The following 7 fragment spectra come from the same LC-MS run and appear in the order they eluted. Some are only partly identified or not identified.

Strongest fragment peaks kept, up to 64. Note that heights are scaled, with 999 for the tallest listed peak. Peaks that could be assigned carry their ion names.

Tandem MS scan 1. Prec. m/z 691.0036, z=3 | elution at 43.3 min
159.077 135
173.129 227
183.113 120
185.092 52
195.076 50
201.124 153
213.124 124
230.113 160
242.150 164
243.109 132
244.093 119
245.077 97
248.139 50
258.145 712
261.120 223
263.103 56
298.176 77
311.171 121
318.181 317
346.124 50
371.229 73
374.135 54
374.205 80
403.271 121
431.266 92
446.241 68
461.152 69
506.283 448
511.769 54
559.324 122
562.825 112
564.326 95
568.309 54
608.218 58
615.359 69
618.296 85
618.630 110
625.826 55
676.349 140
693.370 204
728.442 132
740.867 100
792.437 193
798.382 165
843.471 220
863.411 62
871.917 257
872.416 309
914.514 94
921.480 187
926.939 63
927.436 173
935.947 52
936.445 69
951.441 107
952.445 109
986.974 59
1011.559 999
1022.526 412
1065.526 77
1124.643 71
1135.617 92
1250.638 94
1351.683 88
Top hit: unassigned

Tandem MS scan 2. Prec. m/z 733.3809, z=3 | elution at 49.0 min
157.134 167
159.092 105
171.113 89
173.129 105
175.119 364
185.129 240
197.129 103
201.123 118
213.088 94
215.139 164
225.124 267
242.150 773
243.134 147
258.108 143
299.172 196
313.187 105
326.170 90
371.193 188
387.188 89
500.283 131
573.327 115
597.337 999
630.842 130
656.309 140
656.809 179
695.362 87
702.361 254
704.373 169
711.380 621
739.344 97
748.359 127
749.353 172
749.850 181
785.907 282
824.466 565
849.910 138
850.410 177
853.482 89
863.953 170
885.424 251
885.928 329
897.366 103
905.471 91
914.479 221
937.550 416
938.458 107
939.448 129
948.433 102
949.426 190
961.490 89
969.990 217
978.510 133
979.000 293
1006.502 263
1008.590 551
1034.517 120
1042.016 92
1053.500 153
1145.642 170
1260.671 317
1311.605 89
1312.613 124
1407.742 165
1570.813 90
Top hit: no confident match
Several fragments fit a peptide of similar m/z: IQETGVYFNHAIINPPIDR (3+), giving y1 175.119, b2 242.150, b3 371.193, y4 500.283, y5 597.337, y6 711.380, y7 824.466, y8 937.550, b8 938.458, y9 1008.590, y10 1145.642

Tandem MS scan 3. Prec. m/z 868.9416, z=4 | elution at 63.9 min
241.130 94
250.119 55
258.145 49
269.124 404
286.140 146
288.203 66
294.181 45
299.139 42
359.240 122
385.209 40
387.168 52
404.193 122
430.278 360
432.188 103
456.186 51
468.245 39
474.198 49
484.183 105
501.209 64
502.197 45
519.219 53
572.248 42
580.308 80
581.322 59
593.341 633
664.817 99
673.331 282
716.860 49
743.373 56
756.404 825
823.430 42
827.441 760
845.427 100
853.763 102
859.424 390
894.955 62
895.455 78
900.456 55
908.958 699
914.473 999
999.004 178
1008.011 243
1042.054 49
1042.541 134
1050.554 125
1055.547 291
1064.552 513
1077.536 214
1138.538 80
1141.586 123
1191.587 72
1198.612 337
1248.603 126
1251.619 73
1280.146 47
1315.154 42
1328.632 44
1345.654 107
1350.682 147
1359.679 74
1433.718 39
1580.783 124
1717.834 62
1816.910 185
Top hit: not identified

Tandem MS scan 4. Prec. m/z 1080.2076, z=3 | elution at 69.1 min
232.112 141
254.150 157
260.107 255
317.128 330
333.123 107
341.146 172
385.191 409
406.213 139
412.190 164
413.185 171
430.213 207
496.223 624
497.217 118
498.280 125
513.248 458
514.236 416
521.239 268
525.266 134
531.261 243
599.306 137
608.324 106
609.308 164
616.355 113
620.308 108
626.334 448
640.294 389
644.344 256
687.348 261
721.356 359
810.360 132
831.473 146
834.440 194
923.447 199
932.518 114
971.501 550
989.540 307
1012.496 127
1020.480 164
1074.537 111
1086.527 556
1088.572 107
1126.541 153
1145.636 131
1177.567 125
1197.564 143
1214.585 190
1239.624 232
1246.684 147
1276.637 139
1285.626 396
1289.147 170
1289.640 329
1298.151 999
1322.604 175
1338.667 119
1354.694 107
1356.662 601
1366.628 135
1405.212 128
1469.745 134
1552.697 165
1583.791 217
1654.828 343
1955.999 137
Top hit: unknown

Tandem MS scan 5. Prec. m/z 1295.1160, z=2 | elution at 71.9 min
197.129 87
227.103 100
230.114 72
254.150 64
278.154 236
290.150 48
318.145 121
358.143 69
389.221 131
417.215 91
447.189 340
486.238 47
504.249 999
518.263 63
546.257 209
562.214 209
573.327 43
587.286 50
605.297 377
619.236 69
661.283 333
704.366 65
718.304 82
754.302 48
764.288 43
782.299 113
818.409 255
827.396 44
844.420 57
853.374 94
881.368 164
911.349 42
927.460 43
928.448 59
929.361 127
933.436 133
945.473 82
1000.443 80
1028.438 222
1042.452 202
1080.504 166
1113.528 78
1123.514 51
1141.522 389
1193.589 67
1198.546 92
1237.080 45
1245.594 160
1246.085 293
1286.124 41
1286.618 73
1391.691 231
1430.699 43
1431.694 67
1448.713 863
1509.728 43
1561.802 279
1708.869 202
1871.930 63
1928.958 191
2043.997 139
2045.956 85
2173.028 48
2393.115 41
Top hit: none found

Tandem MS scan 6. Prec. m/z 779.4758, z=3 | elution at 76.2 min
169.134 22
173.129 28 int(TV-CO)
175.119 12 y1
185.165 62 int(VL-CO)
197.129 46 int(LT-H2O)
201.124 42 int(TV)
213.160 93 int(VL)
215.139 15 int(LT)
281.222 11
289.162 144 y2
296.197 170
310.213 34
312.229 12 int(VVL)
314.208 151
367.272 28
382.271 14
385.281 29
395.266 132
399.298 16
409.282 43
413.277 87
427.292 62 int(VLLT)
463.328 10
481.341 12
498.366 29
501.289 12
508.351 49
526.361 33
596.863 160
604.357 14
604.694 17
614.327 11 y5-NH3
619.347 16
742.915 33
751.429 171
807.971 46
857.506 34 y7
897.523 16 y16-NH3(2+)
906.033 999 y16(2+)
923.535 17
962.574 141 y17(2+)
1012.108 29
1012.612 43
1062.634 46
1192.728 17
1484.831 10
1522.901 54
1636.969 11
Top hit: GLKNLAKELNTVVVLLTQLNR 0.55

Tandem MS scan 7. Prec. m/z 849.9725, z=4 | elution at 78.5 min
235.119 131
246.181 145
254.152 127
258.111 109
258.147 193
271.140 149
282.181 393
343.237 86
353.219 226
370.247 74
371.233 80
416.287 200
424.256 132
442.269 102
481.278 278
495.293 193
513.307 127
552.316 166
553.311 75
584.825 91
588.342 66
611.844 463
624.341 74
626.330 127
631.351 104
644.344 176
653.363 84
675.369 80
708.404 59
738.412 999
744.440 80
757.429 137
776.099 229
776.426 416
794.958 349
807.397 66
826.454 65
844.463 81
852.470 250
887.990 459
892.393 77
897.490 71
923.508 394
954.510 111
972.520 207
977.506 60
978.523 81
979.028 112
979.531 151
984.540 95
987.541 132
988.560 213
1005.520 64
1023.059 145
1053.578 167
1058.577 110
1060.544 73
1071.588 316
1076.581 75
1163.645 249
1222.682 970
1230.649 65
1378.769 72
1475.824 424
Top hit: none found
Several fragments fit a peptide of similar m/z: SLGLAAMLSAGVPLAAQAADLPGVPHVITSGNAVVK (4+), giving y2 246.181, b3 258.147, b4 371.233, y4 416.287, b5 442.269, b6 513.307, b7 644.344, b8 757.429, b9 844.463, b11 972.520, b12 1071.588

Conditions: The sample comes from Photorhabdus laumondii. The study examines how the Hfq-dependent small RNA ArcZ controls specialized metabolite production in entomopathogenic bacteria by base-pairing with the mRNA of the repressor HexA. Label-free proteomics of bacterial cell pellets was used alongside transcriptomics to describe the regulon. The protease here was trypsin. MS instrument: Q Exactive.